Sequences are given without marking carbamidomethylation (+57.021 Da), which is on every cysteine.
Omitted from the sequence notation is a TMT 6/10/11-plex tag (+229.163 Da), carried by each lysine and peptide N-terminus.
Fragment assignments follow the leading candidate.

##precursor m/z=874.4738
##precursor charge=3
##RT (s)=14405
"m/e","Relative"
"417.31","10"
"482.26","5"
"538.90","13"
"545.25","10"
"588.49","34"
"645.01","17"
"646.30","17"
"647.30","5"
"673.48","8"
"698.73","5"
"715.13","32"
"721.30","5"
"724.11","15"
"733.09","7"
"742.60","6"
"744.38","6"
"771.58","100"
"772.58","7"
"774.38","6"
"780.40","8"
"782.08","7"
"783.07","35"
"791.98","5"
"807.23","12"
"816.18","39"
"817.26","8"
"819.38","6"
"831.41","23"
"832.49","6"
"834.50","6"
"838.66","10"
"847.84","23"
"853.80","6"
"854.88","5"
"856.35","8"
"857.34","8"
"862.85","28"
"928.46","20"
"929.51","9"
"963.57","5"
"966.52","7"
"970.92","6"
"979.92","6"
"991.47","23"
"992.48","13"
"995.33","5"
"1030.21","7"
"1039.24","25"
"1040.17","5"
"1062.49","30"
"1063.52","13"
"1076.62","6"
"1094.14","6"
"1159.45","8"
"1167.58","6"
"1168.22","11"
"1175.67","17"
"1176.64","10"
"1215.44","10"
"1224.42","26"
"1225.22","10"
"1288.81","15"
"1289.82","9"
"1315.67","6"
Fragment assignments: 417.31 y3; 545.25 y4; 646.30 y5; 774.38 y6; 831.41 y7; 991.47 y8; 1062.49 y9; 588.49 y10++; 721.30 b4; 834.50 b5; 963.57 b6; 1076.62 b7; 1288.81 b9; 645.01 b9++; 673.48 b10++; 780.40 b12++; 816.18 b13++; 1039.24 b17++; 1167.58 b19++; 1224.42 b20++; 1315.67 y12-H2O; 771.58 b12-H2O++; 1030.21 b17-H2O++; 1094.14 b18-H2O++; 715.13 b11-H2O++ or y13-H2O++; 724.11 b11++ or y13++; 1175.67 b8 or y10; 647.30 y5 isotope; 832.49 y7 isotope; 992.48 y8 isotope; 1063.52 y9 isotope; 1289.82 b9 isotope
Peptide call: SYIQLELVLGTLACGQTQEIR
Estimated confidence: almost certain, 99%
Modifications: only the fixed ones
Formula: C112[13C]4H194N29[15N]O36S
Calculated mass: 2620.4097 Da
Explained intensity: 63%
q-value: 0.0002
Neutral mass: 2620.400 Da
Residues whose order the peaks leave open: S1-Q4, V8-L9

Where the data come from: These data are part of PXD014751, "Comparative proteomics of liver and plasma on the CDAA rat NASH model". Species: Rattus norvegicus. Recorded for this sample: strain: Han Wistar (RjHan:WI); time: 12 weeks on diet; diet: CDAA and CSAA animals mixed in one TMT plex. Protease: trypsin. MS/MS on Orbitrap Fusion Lumos, fragmentation by CID. The fragment scans are low resolution (about ±0.5 m/z).